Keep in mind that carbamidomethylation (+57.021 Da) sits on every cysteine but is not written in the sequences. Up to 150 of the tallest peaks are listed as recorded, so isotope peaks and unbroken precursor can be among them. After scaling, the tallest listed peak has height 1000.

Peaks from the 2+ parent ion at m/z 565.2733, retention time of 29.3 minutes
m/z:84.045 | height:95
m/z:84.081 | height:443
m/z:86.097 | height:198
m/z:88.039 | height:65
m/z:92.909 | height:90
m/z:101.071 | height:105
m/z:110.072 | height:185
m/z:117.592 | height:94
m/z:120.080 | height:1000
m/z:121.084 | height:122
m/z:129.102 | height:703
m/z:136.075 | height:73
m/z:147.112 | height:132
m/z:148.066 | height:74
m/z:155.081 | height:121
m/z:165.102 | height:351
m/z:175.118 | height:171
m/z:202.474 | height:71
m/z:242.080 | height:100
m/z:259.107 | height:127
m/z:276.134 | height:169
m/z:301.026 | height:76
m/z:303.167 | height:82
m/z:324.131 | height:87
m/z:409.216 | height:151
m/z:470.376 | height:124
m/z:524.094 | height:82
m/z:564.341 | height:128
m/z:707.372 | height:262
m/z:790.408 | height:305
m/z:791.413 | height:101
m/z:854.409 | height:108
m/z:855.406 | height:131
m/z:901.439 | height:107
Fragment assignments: 84.045 imm Q-NH3 | 101.071 imm Q | 120.080 imm F | 121.084 imm F isotope | 136.075 imm Y | 175.118 y1 | 259.107 b2-NH3 | 276.134 b2 | 409.216 y3 | 707.372 y6 | 854.409 y7
Best hit: FQM(ox)AQVAYR, firm
Modified residues: oxidation on M3
Chemical formula: C50H76N14O14S
Precursor mass error: -5.8 ppm
Matched intensity: 38%
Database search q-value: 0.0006
Source protein: Putative 3-oxoadipate enol-lactonase (NITMOv2_4059, A0A0K2GHL3)
Protein's organism: Nitrospira moscoviensis
Measured neutral mass: 1128.532 Da

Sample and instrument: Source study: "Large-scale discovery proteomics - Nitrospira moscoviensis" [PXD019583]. Biological source: Nitrospira moscoviensis. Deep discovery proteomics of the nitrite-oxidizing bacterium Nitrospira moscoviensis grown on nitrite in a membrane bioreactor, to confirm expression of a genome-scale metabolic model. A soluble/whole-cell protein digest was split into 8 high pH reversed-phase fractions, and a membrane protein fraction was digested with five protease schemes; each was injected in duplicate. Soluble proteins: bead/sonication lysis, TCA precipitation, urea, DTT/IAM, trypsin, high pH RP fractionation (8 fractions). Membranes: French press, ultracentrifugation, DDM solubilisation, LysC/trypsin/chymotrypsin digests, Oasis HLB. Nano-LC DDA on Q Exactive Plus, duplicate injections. Conditions of this sample: run type: fraction series; strain: M-1; genome: NZ_CP011801.1; material: cells; medium: NOB mineral salts medium with nitrite; setting: membrane bioreactor, steady state; extract: soluble protein fraction, high pH reversed-phase fractionated; fraction: high pH fraction 5. The peptides result from digestion with trypsin.